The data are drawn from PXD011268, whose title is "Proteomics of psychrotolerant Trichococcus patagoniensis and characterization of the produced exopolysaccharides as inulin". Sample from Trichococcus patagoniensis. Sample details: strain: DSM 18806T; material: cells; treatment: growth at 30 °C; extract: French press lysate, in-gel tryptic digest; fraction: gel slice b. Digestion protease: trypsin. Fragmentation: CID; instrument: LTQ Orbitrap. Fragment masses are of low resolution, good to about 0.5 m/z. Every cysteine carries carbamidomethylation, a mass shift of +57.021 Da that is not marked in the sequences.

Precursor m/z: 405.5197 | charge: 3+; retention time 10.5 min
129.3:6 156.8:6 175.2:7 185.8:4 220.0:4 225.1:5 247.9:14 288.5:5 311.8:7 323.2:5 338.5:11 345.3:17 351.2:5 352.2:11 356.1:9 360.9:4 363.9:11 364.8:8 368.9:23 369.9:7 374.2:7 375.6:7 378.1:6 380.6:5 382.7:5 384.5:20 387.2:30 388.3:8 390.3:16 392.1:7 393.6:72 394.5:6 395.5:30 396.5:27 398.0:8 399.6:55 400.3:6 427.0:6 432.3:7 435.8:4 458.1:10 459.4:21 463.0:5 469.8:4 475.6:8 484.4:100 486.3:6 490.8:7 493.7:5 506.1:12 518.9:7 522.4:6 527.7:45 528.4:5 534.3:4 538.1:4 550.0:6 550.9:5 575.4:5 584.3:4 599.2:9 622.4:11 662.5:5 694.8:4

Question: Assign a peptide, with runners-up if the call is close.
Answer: CSCGKYNGIR
Reliability: secure
Also possible: none close

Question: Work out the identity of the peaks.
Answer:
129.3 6 ?
156.8 6 ?
175.2 7 y1
185.8 4 ?
220.0 4 ?
225.1 5 ?
247.9 14 b2
288.5 5 ?
311.8 7 ?
323.2 5 ?
338.5 11 ?
345.3 17 y3
351.2 5 ?
352.2 11 ?
356.1 9 ?
360.9 4 ?
363.9 11 ?
364.8 8 ?
368.9 23 ?
369.9 7 ?
374.2 7 ?
375.6 7 ?
378.1 6 ?
380.6 5 ?
382.7 5 ?
384.5 20 ?
387.2 30 ?
388.3 8 ?
390.3 16 ?
392.1 7 ?
393.6 72 ?
394.5 6 ?
395.5 30 ?
396.5 27 ?
398.0 8 ?
399.6 55 precursor-H2O 3+
400.3 6 ?
427.0 6 ?
432.3 7 ?
435.8 4 ?
458.1 10 ?
459.4 21 y4
463.0 5 ?
469.8 4 ?
475.6 8 ?
484.4 100 y8 2+
486.3 6 ?
490.8 7 ?
493.7 5 ?
506.1 12 ?
518.9 7 ?
522.4 6 ?
527.7 45 y9 2+
528.4 5 ?
534.3 4 ?
538.1 4 ?
550.0 6 ?
550.9 5 ?
575.4 5 ?
584.3 4 ?
599.2 9 ?
622.4 11 y5
662.5 5 ?
694.8 4 ?

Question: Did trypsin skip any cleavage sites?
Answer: 1, namely after K5.